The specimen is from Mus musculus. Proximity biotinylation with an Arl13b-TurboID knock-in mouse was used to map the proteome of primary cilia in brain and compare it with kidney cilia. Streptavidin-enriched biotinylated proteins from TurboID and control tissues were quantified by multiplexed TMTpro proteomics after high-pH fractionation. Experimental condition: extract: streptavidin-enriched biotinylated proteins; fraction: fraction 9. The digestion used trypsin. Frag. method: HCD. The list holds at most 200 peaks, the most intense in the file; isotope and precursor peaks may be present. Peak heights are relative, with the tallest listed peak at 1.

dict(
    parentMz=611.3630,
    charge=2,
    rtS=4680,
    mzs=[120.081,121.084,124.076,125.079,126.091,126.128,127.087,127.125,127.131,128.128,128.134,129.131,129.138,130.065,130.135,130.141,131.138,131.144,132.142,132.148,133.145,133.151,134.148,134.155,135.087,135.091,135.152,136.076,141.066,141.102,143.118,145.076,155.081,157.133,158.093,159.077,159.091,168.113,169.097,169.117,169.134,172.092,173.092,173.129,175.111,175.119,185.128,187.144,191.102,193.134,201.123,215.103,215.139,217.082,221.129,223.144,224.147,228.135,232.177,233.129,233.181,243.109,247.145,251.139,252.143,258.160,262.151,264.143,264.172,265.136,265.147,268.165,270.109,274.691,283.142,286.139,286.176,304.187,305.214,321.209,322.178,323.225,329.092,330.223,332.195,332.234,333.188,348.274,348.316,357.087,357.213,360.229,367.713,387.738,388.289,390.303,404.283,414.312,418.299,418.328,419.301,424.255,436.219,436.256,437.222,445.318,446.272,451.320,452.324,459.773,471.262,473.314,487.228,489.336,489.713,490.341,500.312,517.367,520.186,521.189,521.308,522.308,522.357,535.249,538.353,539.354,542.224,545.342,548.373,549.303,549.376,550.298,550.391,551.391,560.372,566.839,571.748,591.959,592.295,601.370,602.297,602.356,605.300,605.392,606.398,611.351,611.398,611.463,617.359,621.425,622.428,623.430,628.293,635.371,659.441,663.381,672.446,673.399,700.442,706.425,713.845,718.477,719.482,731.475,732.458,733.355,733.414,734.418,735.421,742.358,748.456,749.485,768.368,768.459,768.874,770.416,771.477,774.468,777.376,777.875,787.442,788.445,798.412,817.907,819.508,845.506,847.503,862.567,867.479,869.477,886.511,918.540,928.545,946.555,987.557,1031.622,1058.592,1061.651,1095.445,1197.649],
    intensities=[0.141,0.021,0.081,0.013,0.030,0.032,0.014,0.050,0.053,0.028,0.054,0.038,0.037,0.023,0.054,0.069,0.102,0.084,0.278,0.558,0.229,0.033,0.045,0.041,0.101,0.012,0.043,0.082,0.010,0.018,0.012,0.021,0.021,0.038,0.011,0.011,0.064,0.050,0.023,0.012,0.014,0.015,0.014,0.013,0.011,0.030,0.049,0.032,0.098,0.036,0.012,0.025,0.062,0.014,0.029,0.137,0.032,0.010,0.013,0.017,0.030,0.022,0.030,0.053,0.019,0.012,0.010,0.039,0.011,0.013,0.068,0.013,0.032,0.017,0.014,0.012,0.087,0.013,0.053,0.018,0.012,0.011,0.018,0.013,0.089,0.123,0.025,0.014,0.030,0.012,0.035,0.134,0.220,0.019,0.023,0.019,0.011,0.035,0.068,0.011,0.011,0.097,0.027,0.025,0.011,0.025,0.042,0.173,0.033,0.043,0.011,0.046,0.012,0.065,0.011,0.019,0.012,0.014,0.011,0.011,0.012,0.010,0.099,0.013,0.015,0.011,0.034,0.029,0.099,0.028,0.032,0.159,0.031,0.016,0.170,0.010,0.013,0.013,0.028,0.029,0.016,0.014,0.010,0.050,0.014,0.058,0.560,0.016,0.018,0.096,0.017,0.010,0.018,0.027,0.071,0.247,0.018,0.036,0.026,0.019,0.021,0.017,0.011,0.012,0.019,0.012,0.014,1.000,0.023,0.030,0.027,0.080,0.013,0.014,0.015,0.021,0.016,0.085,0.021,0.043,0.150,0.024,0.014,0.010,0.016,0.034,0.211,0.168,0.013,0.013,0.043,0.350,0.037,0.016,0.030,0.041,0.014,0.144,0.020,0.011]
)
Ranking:
1) (tmtpro)-MNLAIALTA: 0.99
Precursor error: -0.7 ppm; Matched intensity: 40%; Backbone bonds with an ion: 7 of 8; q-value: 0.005; Observed mass: 1220.711 Da; Specificity: one end was not made by the enzyme; Order taken from the database: T8-A9
Interpreted peaks: 734.418 = b4, 132.148 = tag reporter, 918.540 = b6, 132.142 = tag reporter, 663.381 = b3, 133.145 = tag reporter, 847.503 = b5, 550.298 = b2, 131.138 = tag reporter, 191.102 = y2, 286.176 = y3-H2O, 131.144 = tag reporter, 130.141 = tag reporter, 130.135 = tag reporter, 128.134 = tag reporter, 305.214 = intact tag, 127.131 = tag reporter, 127.125 = tag reporter, 134.148 = tag reporter, 135.152 = tag reporter, 1031.622 = b7, 134.155 = tag reporter, 129.131 = tag reporter, 129.138 = tag reporter, 357.213 = y4-H2O, 133.151 = tag reporter, 126.128 = tag reporter, 128.128 = tag reporter, 436.256 = b1, 735.421 = b4 isotope, 706.425 = a4, 819.508 = a5, 173.092 = y2-H2O, 602.356 = p-H2O++, 768.459 = y8-H2O, 304.187 = y3